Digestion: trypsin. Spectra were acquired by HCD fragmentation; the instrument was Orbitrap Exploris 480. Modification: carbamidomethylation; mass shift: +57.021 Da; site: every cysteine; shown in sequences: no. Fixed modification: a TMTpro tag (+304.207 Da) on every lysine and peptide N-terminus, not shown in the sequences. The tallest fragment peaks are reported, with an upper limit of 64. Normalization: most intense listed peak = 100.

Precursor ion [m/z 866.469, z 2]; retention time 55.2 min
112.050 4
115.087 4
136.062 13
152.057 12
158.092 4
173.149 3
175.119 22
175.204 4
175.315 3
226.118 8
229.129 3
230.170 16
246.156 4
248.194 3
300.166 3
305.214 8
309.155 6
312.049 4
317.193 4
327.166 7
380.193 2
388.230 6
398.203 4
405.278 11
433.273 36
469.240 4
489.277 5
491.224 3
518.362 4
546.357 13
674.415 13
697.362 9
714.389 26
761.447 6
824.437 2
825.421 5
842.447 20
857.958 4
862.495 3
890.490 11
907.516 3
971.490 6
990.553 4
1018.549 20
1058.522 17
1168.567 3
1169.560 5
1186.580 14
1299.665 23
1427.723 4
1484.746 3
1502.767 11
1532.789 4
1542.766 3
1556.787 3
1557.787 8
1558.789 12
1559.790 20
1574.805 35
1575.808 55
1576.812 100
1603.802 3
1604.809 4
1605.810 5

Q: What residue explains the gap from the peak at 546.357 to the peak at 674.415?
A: gap=128.058; residue=glutamine (Q); residue mass=128.059

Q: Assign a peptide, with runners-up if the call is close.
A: QLQSEQPQTAAAR
Confidence: almost certain

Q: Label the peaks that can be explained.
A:
175.119  y1 +R
246.156  y2 +A
317.193  y3 +A
388.230  y4 +A
489.277  y5 +T
714.389  y7 +PQ
842.447  y8 +Q
971.490  y9 +E
1058.522  y10 +S
1186.580  y11 +Q
1299.665  y12 +L
433.273  b1 +Q
546.357  b2 +L
674.415  b3 +Q
761.447  b4 +S
890.490  b5 +E
1018.549  b6 +Q
158.092  y1-NH3
229.129  y2-NH3
300.166  y3-NH3
697.362  y7-NH3
824.437  y8-H2O
825.421  y8-NH3
1168.567  y11-H2O
1169.560  y11-NH3
405.278  a1
518.362  a2
862.495  a5
990.553  a6
857.958  prec-NH3(2+)
226.118  int(QP)
309.155  int(PQT-H2O)
327.166  int(PQT)
398.203  int(PQTA)
469.240  int(PQTAA)
305.214  cleaved tag

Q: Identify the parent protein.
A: V-type proton ATPase subunit H (ATP6V1H, Q9UI12), residues 470 to 482.

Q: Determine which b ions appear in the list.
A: b1, b2, b3, b4, b5 and b6.

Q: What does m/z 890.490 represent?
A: That peak, m/z 890.490, is b5: the first 5 residues (QLQSE), charge 1+.